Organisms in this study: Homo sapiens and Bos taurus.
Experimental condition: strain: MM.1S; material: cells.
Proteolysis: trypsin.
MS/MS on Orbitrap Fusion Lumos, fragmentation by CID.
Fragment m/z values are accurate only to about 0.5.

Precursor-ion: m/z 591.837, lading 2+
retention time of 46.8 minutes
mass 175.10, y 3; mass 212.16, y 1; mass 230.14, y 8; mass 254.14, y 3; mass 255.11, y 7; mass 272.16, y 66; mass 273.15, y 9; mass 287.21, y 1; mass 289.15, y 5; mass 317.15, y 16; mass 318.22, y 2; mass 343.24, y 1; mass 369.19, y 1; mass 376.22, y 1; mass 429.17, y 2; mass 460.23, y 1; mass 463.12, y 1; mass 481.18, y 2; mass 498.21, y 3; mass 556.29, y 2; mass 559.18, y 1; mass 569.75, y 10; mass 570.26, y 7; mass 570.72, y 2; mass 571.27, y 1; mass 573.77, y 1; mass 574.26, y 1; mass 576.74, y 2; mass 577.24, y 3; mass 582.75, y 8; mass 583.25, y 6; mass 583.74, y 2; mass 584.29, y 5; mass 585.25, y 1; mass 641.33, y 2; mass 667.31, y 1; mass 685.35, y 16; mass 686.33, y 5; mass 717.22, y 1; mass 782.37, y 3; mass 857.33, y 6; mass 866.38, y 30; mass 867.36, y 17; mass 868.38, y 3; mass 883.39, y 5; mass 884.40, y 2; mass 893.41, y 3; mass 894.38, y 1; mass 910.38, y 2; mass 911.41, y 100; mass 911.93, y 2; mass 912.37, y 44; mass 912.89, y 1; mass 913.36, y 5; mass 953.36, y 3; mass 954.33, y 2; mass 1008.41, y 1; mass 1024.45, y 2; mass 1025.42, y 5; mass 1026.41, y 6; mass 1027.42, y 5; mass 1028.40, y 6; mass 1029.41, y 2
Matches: {"[+229.1629]-SPGLTPEPR": "99%"}
PTMs: a TMT 6/10/11-plex tag on the N-terminus | Formula: C49[13C]4H88N13[15N]O16 | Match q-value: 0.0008 | Protein match: P-selectin glycoprotein ligand 1 (SELPLG, Q14242) | Species: Homo sapiens | Residues whose order the peaks leave open: P2-L4
Marked peaks: 175.10 [y1] | 254.14 [y2-H2O] | 255.11 [y2-NH3] | 272.16 [y2] | 289.15 [a1] | 317.15 [b1] | 498.21 [y4] | 582.75 [precursor-H2O^2] | 584.29 [b4] | 585.25 [b4+i] | 685.35 [b5] | 686.33 [b5+i] | 782.37 [b6] | 866.38 [y8] | 867.36 [y8+i] | 893.41 [b7-H2O] | 894.38 [b7-H2O+i] | 911.41 [b7]